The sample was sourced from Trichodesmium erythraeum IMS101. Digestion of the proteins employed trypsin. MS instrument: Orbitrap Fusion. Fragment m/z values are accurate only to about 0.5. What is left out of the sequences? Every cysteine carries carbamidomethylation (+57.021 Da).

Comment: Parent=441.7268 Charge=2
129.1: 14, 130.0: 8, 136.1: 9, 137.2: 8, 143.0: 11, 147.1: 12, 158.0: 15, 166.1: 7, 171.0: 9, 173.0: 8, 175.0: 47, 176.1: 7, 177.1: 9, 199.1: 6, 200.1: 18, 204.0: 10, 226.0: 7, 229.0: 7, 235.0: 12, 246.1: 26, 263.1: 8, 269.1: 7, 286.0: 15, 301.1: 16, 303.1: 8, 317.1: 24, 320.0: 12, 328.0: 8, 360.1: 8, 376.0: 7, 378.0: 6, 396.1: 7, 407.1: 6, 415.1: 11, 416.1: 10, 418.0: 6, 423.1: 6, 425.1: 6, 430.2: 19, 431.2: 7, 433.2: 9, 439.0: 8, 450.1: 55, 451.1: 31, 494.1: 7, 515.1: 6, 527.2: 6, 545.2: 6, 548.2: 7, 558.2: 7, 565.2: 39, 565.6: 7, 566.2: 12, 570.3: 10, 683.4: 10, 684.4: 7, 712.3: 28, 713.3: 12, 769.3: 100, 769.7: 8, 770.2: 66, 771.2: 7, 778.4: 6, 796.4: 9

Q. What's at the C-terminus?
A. Arginine, i.e. R.

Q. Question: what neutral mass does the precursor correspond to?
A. The neutral mass is 881.439 Da, from (m/z − 1.00728) × 2.

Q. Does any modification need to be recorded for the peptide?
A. Modifications to report: none.

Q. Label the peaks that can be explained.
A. 143.0 (a2), 158.0 (y1-NH3), 171.0 (b2), 175.0 (y1), 286.0 (y2-NH3), 303.1 (y2), 415.1 (b4-H2O), 450.1 (y3), 548.2 (y4-NH3), 565.2 (y4), 712.3 (y5), 713.3 (y5 iso1), 769.3 (y6)

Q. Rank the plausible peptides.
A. IGFDFQR (99%)

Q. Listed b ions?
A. b2.

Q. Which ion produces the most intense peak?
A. m/z: 769.3 | Ion: y6 | Description: the last 6 residues (GFDFQR), charge 1+

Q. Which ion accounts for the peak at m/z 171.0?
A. That's b2 at m/z 171.0, in other words the first 2 residues (IG), charge 1+.